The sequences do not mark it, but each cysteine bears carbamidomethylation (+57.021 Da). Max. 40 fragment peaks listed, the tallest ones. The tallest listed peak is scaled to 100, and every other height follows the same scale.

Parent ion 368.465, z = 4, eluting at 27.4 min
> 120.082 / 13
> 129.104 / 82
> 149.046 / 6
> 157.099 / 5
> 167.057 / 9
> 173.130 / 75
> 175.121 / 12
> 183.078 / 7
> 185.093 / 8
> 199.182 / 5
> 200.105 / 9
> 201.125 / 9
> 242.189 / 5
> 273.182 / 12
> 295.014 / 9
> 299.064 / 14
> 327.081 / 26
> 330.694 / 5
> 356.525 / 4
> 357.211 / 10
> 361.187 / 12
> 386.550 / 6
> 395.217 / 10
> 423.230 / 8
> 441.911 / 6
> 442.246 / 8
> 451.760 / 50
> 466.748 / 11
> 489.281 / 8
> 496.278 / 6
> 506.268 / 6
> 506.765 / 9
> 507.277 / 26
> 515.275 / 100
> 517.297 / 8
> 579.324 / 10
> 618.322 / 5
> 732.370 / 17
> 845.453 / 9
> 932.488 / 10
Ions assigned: 157.099 [int PS-CO]; 173.130 [a2]; 175.121 [y1]; 185.093 [int PS]; 201.125 [b2]; 242.189 [int IK]; 361.187 [y3]; 386.550 [y10^3]; 423.230 [y7^2]; 466.748 [y8^2]; 489.281 [y4]; 506.268 [y9-H2O^2]; 506.765 [y9-NH3^2]; 515.275 [y9^2]; 579.324 [y10^2]; 618.322 [y5]; 732.370 [y6]; 845.453 [y7]; 932.488 [y8]
Assignment: SLIKPSINEKGER
Probability: 99%
Could also be: none found
Mods: none; Chemical formula: C63H111N19O21; Theoretical neutral mass: 1469.8202 Da; Explained intensity: 50%; Cleavages seen: 10 of 12; Source protein: ATP-dependent RNA helicase SUPV3L1, mitochondrial (SUPV3L1, Q8IYB8)

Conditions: Material from Homo sapiens was analysed. Method used for fragmentation: HCD.